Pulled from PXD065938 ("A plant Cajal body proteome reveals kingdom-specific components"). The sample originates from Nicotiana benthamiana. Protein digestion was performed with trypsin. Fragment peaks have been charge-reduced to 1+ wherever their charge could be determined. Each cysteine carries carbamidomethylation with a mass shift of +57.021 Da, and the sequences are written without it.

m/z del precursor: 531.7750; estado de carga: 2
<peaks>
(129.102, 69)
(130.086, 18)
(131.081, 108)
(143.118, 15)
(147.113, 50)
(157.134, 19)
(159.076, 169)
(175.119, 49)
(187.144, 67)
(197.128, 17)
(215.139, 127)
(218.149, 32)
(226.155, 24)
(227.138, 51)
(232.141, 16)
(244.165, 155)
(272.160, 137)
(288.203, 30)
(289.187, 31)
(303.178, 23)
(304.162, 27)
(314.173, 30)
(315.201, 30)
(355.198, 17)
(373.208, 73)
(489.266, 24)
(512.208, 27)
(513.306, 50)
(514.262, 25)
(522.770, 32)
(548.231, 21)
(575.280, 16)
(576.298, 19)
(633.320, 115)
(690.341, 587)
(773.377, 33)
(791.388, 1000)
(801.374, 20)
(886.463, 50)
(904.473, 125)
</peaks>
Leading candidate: SAITGGSSSAPK, probability 99%
Modifications: none | Monoisotopic mass: 1061.5353 Da | Intensity explained: 88% | Bond coverage: 9 of 11
Fragment assignments:
* 147.113 = y1
* 244.165 = y2
* 315.201 = y3
* 489.266 = y5
* 576.298 = y6
* 633.320 = y7
* 690.341 = y8
* 791.388 = y9
* 904.473 = y10
* 159.076 = b2
* 272.160 = b3
* 373.208 = b4
* 129.102 = y1-H2O
* 130.086 = y1-NH3
* 226.155 = y2-H2O
* 227.138 = y2-NH3
* 773.377 = y9-H2O
* 886.463 = y10-H2O
* 355.198 = b4-H2O
* 801.374 = b10-H2O
* 131.081 = a2
* 522.770 = precursor-H2O++
* 187.144 = internal-IT-CO
* 197.128 = internal-IT-H2O
* 215.139 = internal-IT